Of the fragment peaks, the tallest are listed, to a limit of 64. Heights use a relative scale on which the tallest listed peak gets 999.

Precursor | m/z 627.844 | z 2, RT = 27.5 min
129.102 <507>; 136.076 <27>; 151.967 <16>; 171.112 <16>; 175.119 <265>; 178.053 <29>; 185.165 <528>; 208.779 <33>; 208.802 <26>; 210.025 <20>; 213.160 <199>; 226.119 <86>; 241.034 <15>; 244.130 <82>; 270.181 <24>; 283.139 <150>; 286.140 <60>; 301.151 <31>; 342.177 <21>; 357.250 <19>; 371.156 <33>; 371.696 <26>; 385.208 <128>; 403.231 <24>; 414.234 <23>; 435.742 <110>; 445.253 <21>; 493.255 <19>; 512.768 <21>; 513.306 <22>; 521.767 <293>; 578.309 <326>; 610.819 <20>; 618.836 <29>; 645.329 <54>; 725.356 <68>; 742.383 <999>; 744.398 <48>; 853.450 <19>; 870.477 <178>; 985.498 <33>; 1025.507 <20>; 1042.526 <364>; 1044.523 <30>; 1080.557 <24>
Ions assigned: y1 +R at 175.119 | y3 +LD at 403.231 | y5 +NQ at 645.329 | y6 +P at 742.383 | y6^2 at 371.696 | y7 +K at 870.477 | y7^2 at 435.742 | y8 +D at 985.498 | y8^2 at 493.255 | y9 +G at 1042.526 | y9^2 at 521.767 | y10^2 +L at 578.309 | b2 +VL at 213.160 | b3 +G at 270.181 | b4 +D at 385.208 | b5 +K at 513.306 | b10 at 1080.557 | y6-NH3 at 725.356 | y7-NH3 at 853.450 | y9-NH3 at 1025.507 | a2 at 185.165 | precursor-H2O^2 at 618.836 | int LG at 171.112 | int DK at 244.130 | int LGD at 286.140 | int GDK at 301.151 | int LGDK at 414.234
First choice: VLGDKPNQLDR - confident
Formula: C53H91N17O18; Monoisotopic mass: 1253.6728 Da; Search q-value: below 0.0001; Protein: Malate synthase (RAM_09695, A0A9R0NTN0); Location: 378-388; Protein's organism: Amycolatopsis mediterranei; Measured neutral mass: 1253.673 Da; Order not shown by the fragments: N7-Q8, L9-D10

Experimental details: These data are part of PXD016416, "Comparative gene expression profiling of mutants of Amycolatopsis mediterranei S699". The sample was sourced from Amycolatopsis mediterranei S699. Experimental condition: material: cells. Digestion enzyme: trypsin. The data come from Q Exactive.